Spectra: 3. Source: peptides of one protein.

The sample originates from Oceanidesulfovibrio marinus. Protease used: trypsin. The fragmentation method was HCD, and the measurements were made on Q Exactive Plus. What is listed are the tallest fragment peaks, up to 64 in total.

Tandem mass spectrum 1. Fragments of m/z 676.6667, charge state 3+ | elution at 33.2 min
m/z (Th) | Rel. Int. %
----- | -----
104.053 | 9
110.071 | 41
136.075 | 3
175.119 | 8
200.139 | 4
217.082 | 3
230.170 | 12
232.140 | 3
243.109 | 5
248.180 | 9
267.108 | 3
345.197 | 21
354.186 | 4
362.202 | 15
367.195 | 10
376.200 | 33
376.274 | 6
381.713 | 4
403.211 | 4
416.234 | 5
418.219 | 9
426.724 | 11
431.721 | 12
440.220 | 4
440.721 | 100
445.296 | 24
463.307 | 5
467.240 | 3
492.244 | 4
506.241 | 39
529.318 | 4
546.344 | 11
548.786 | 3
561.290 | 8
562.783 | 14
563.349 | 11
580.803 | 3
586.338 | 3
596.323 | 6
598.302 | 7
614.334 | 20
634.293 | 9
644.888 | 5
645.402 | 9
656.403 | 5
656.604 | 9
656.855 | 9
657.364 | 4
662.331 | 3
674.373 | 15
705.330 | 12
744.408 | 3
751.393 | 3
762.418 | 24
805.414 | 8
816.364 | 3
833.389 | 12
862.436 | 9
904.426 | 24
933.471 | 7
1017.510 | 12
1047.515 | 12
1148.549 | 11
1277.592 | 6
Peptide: (tmt)-N(deam)APTHEMLAQASEWGR
Chance of being right: 99%
Other possibilities: none in contention
Peak labels: y1 (175.119) | y2 (232.140) | y3 (418.219) | y5 (634.293) | y6 (705.330) | y7 (833.389) | y8 (904.426) | y9 (1017.510) | y10 (1148.549) | y11 (1277.592) | b1 (345.197) | b2 (416.234) | b4 (614.334) | b5 (751.393) | b5²⁺ (376.200) | b6²⁺ (440.721) | b7²⁺ (506.241) | b8²⁺ (562.783) | b9²⁺ (598.302) | b10²⁺ (662.331) | y7-NH3 (816.364) | b4-H2O (596.323) | b5-H2O²⁺ (367.195) | b6-H2O²⁺ (431.721) | a4 (586.338) | int. SE (217.082) | int. HE (267.108) | imm. M (104.053) | imm. H (110.071) | cleaved tag (230.170)

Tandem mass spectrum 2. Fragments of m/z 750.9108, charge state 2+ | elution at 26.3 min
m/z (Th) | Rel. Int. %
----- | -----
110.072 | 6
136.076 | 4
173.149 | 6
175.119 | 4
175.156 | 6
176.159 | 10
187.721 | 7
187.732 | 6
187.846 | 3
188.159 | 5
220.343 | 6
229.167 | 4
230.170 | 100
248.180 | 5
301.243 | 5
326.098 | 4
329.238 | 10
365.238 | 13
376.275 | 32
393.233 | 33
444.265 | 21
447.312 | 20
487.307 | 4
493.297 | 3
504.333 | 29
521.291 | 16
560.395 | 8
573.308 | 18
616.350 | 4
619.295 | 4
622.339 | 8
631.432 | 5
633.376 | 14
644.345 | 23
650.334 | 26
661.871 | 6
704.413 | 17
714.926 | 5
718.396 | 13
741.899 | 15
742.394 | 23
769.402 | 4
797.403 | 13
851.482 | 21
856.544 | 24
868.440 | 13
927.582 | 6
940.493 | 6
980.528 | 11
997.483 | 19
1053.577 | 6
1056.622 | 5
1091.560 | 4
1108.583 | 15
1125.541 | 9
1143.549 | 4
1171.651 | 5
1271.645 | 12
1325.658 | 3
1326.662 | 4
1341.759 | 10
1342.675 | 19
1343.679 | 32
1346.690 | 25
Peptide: (tmt)-YQEFAEQK(tmt)
Chance of being right: 99%
Other possibilities: none in contention
Peak labels: y1 (376.275) | y2 (504.333) | y3 (633.376) | y4 (704.413) | y5 (851.482) | y6 (980.528) | y7 (1108.583) | b1 (393.233) | b2 (521.291) | b3 (650.334) | b4 (797.403) | b5 (868.440) | b6 (997.483) | b7 (1125.541) | y2-NH3 (487.307) | y3-NH3 (616.350) | y7-NH3 (1091.560) | a1 (365.238) | a2 (493.297) | a3 (622.339) | a4 (769.402) | p-H2O²⁺ (741.899) | p-NH3²⁺ (742.394) | imm. Y (136.076) | cleaved tag (230.170)

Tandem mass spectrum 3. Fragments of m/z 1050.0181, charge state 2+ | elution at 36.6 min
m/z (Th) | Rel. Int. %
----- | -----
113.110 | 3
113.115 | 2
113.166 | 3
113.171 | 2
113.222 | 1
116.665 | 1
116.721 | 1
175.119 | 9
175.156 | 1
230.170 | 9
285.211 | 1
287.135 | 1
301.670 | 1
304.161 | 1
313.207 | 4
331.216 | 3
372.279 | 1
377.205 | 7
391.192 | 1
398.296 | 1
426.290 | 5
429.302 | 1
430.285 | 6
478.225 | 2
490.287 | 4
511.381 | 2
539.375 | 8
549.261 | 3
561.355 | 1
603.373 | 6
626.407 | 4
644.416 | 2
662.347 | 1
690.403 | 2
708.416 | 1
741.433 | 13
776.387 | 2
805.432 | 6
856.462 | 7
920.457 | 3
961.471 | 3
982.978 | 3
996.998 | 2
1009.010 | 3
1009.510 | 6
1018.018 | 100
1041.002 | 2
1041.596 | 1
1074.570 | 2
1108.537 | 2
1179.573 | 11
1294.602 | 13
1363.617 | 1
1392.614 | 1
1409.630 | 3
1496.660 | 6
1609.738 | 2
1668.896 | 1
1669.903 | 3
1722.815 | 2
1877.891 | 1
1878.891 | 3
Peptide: (tmt)-M(ox)LISN(deam)DAFGQNIASSER
Chance of being right: 99%
Other possibilities: none in contention
Peak labels: y1 (175.119) | y2 (304.161) | y3 (391.192) | y4 (478.225) | y5 (549.261) | y6 (662.347) | y7 (776.387) | y9 (961.471) | y10 (1108.537) | y11 (1179.573) | y12 (1294.602) | y13 (1409.630) | y14 (1496.660) | y15 (1609.738) | y16 (1722.815) | b1 (377.205) | b2 (490.287) | b3 (603.373) | b4 (690.403) | b5 (805.432) | b6 (920.457) | y2-NH3 (287.135) | b2-CH4SO (426.290) | b3-CH4SO (539.375) | b4-CH4SO (626.407) | b5-CH4SO (741.433) | b6-CH4SO (856.462) | b8-CH4SO (1074.570) | p-CH4SO²⁺ (1018.018) | p-H2O²⁺ (1041.002) | cleaved tag (230.170)

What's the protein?
FprA family A-type flavoprotein (DQK91_13865, A0A6P1ZEH7).

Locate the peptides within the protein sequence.
MLISNDAFGQNIASSER (162-178), YQEFAEQK (244-251), NAPTHEMLAQASEWGR (376-391).

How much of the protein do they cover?
Residues covered: 41; residues in the protein: 403; coverage: 10%.